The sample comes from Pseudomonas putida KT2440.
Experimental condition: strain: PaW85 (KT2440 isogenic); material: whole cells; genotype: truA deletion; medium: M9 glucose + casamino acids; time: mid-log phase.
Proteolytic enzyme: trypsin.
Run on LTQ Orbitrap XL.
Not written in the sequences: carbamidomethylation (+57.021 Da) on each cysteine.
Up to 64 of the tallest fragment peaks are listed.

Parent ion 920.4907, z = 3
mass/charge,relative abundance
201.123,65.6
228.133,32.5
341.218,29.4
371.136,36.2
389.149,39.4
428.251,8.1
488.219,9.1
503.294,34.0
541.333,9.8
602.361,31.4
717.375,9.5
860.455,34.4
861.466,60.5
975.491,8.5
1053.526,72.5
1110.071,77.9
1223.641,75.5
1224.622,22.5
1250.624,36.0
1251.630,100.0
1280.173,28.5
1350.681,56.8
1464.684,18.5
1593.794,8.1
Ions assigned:
201.123 → b2
228.133 → internal IN
341.218 → internal IIN
428.251 → b4
503.294 → y4
541.333 → b5
602.361 → y5
1053.526 → y19^2
1110.071 → y20^2
1223.641 → y22^2
1280.173 → y23^2
1464.684 → y13
Peptide candidates:
  SIINLINAQSIKGEMSDETIVTLNR | probable
PTMs: none; Theoretical neutral mass: 2758.4535 Da; Mass error: -1.2 ppm; Matched intensity: 53%; Protein's organism: Pseudomonas putida; Observed mass: 2758.450 Da